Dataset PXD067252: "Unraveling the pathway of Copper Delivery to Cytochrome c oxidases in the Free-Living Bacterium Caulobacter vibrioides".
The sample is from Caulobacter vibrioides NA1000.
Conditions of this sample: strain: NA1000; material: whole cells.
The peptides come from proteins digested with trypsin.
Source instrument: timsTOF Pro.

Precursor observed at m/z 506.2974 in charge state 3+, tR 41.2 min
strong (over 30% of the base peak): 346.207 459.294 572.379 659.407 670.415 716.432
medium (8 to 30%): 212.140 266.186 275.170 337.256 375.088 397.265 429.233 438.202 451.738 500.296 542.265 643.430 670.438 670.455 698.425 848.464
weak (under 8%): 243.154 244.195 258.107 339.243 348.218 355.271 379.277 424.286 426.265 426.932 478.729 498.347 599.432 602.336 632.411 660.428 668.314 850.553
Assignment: KLLSLDMGSLIAGAK (0.99)
PTMs: none
Monoisotopic mass: 1515.8695 Da
Precursor error: +0.6 ppm
Share of listed intensity explained: 66%
Bonds covered: 8 of 14
Protein: Chaperone protein ClpB (clpB, Q9A9T4)
Species: Caulobacter vibrioides
Order not shown by the fragments: K1-L3, S4-D6, G13-K15
Explained peaks: 275.170 is y3, 346.207 is y4, 459.294 is y5, 572.379 is y6, 659.407 is y7, 716.432 is y8, 355.271 is b3, 670.415 is b6, 698.425 is y8-H2O, 500.296 is prec-H2O+++, 429.233 is LSLD internal